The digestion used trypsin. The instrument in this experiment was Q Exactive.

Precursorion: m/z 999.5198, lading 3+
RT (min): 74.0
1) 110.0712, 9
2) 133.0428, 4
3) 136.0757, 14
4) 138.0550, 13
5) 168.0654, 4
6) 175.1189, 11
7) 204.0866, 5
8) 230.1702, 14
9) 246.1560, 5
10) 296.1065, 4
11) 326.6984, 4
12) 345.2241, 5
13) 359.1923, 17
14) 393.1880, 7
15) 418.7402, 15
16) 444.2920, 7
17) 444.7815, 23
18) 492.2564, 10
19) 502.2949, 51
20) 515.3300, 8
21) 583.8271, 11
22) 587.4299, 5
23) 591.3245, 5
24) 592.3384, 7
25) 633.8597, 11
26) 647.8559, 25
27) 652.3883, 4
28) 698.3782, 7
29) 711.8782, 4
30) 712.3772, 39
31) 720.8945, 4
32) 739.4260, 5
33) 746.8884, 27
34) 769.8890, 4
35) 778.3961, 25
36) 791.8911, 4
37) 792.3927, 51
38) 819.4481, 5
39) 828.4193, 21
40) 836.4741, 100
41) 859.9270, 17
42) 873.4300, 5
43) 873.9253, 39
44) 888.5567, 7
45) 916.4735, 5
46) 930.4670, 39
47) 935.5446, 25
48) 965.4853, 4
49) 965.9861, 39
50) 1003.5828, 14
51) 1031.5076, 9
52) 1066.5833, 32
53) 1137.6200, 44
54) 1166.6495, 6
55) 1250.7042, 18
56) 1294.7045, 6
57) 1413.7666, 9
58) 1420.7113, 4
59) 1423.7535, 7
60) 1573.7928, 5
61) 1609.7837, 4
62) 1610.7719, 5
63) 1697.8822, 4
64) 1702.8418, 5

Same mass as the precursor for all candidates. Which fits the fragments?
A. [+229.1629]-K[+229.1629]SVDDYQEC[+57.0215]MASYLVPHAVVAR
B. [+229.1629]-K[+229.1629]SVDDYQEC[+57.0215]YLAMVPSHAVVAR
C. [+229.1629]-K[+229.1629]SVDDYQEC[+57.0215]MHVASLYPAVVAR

Answer: B
The b and y ion matches total 22 for A, 33 for B and 20 for C.

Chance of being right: 99%
Fragment assignments:
110.0712 → imm. H
133.0428 → imm. C(cam)
136.0757 → imm. Y
175.1189 → y1
230.1702 → tag ion
246.1560 → y2
326.6984 → y6^2
345.2241 → y3
393.1880 → int. PSHA
418.7402 → y8^2
444.2920 → y4
444.7815 → b4^2
492.2564 → int. PSHAV
502.2949 → b5^2
515.3300 → y5
583.8271 → b6^2
587.4299 → b1
591.3245 → int. PSHAVV
647.8559 → b7^2
652.3883 → y6
698.3782 → y13-H2O^2
712.3772 → b8^2
739.4260 → y7
778.3961 → y14-H2O^2
792.3927 → b9^2
819.4481 → y8-NH3
836.4741 → y8
873.9253 → b10^2
888.5567 → b4
930.4670 → b11^2
935.5446 → y9
965.9861 → b12^2
1003.5828 → b5
1031.5076 → b13^2
1066.5833 → y10
1137.6200 → y11
1166.6495 → b6
1250.7042 → y12
1294.7045 → b7
1413.7666 → y13
1423.7535 → b8
1573.7928 → y14
1702.8418 → y15